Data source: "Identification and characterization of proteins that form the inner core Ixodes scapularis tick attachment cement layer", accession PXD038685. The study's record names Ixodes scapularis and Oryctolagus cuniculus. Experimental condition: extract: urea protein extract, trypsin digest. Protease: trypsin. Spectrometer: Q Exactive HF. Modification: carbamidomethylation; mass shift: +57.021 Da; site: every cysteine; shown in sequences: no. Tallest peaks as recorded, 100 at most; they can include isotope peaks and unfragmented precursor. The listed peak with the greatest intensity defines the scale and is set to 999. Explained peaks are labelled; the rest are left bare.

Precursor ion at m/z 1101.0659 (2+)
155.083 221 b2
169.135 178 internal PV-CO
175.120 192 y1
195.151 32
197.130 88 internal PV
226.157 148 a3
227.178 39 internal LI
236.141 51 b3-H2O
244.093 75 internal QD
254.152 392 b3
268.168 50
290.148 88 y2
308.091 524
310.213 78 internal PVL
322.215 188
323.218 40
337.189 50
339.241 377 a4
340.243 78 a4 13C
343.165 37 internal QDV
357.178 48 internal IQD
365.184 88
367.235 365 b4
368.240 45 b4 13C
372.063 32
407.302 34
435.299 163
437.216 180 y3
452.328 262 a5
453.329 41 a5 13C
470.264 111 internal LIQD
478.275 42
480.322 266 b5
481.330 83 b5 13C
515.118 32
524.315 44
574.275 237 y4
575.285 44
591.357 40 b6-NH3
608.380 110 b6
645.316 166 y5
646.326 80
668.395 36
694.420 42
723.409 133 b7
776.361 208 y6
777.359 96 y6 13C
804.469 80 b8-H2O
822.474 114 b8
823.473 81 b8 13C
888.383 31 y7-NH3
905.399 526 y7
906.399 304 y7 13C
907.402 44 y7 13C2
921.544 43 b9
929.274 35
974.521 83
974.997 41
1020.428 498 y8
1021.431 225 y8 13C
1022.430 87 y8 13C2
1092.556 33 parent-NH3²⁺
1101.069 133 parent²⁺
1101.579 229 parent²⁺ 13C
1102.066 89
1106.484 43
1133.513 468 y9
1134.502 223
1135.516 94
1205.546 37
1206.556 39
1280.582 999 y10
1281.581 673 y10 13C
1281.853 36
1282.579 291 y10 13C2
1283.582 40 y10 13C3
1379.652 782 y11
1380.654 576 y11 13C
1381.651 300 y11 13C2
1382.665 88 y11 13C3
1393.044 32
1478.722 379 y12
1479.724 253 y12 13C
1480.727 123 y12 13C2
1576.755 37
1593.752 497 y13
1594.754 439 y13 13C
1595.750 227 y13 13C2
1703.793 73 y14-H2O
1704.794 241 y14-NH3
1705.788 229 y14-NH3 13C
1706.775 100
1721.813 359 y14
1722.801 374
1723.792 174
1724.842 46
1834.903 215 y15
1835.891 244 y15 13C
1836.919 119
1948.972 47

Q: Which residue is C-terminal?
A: R = arginine.

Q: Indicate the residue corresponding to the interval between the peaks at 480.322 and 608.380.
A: Measured gap 128.058 versus residue mass 128.059: a match to glutamine (Q).

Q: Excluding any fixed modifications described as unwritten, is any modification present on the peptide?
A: Modifications to report: none.

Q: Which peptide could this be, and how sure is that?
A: GPVLIQDVVFLDEMAHFDR
Reliability: very strong